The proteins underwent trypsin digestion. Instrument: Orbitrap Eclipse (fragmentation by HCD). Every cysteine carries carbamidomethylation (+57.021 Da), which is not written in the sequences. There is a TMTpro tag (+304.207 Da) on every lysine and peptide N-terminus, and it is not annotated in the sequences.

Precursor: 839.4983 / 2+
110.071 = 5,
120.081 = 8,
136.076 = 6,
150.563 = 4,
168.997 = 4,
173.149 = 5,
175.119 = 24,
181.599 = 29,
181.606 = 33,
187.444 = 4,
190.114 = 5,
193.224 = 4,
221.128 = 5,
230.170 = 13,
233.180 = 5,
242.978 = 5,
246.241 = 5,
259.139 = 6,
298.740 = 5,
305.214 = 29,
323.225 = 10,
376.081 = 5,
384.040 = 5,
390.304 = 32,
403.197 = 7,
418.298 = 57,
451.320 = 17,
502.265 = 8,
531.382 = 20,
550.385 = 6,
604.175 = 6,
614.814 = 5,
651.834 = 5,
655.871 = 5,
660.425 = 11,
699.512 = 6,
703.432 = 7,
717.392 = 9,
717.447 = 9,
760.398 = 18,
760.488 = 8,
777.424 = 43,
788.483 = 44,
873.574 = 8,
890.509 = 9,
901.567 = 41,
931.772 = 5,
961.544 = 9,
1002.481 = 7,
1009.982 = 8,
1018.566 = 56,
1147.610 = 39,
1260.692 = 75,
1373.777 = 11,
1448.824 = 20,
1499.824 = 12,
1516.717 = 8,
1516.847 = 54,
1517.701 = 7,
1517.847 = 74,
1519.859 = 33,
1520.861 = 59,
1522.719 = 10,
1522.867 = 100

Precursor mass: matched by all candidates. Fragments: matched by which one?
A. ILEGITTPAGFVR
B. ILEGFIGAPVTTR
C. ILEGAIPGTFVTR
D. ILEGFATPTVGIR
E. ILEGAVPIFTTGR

C, namely ILEGAIPGTFVTR. b and y ions matched to peaks: 9 for A, 9 for B, 13 for C, 9 for D and 11 for E.

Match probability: 0.99
Peak assignments:
120.081 F immonium
175.119 y1
259.139 y2-NH3
305.214 cleaved tag
390.304 a1
403.197 PGTF internal
418.298 b1
502.265 PGTFV internal
531.382 b2
660.425 b3
717.447 b4
760.398 y7-NH3
760.488 a5
777.424 y7
788.483 b5
873.574 a6
890.509 y8
901.567 b6
961.544 y9
1018.566 y10
1147.610 y11
1260.692 y12